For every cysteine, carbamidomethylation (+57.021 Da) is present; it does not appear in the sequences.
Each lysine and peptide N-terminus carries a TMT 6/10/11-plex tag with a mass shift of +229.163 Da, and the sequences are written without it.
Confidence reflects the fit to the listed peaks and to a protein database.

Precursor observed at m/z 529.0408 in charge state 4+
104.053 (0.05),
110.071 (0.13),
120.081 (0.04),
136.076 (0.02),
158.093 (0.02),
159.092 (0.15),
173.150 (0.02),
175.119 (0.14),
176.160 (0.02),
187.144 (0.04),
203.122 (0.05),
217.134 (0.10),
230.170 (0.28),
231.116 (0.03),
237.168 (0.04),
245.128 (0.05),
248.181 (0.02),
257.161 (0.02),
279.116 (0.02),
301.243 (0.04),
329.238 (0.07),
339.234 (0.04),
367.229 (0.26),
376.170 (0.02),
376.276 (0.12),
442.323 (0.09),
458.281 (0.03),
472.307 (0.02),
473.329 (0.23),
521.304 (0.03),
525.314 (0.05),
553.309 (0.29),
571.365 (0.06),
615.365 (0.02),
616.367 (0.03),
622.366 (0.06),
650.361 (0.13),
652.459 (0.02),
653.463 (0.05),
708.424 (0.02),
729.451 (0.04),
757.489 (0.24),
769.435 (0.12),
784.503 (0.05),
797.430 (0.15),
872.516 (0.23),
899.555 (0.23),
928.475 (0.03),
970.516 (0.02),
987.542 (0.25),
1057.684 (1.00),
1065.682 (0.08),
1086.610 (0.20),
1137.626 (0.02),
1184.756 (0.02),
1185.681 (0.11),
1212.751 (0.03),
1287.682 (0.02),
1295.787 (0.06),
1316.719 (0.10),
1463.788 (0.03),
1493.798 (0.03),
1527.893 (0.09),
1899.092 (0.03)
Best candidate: HWPFMVVN[+0.9840]DAGRPK (confidence 0.99)
Elemental formula: C92[13C]8H151N23[15N]2O23S | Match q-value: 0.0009 | Observed mass: 2112.134 Da | Residues whose order the peaks leave open: A10-R12
Labelled peaks: Imm-M 104.05; Imm-H 110.07; Imm-F 120.08; Imm-W 159.09; internal-MV-CO 203.12; internal-PF-CO 217.13; cleaved tag 230.17; internal-MV 231.12; y2++ 237.17; internal-PF 245.13; internal-FM 279.12; a1 339.23; b1 367.23; internal-PFM 376.17; y1 376.28; y2 473.33; a2 525.31; b2 553.31; a3 622.37; b3 650.36; y5 757.49; a4 769.44; b4 797.43; y6 872.52; b5 928.48; y7-NH3 970.52; y7 987.54; y8 1086.61; y9 1185.68; y10 1316.72; y11 1463.79

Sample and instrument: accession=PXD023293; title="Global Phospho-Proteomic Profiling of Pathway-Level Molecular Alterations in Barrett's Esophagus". organism=Homo sapiens. Sample details: material: esophageal biopsy; multiplexed: Barrett's esophagus, paired adjacent normal and non-Barrett's control biopsies. The sample was digested using trypsin. The spectra were recorded on Q Exactive HF-X. Peaks come from MaxQuant's processed lists, in which most multiply charged fragments are given as 1+.